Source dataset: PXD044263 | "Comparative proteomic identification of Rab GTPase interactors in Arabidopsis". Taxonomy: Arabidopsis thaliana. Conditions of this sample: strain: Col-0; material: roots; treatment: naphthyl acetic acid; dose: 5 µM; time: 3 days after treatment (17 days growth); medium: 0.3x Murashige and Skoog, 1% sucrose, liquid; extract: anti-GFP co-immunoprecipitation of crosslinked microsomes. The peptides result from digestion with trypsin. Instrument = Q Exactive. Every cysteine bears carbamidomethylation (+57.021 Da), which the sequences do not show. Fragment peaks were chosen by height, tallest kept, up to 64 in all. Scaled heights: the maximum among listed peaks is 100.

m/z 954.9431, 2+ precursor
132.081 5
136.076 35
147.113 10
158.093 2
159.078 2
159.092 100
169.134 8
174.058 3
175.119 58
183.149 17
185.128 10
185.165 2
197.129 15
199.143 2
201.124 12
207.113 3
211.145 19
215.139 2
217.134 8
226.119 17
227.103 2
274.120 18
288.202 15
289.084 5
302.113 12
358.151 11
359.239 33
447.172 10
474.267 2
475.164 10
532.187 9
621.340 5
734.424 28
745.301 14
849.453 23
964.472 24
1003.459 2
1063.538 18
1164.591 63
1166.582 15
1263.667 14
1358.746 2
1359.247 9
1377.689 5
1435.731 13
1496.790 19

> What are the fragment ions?
y1 175.12
y2 288.20
y3 359.24
y4 474.27
y5 621.34
y6 734.42
y7 849.45
y8 964.47
y9 1063.54
y10 1164.59
y11 1263.67
y12 1377.69
b1 174.06
b2 289.08
b3 475.16
b4 532.19
b6 745.30
y1-NH3 158.09
a3 447.17
internal AL 185.13
internal VT 201.12
internal DW-CO 274.12
internal DW 302.11
internal WGN 358.15
imm W 159.09

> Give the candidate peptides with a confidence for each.
[+42.0106]-MDWGNVTVDDLFDALR
Assignment confidence: 99%

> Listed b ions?
b1, b2, b3, b4 and b6.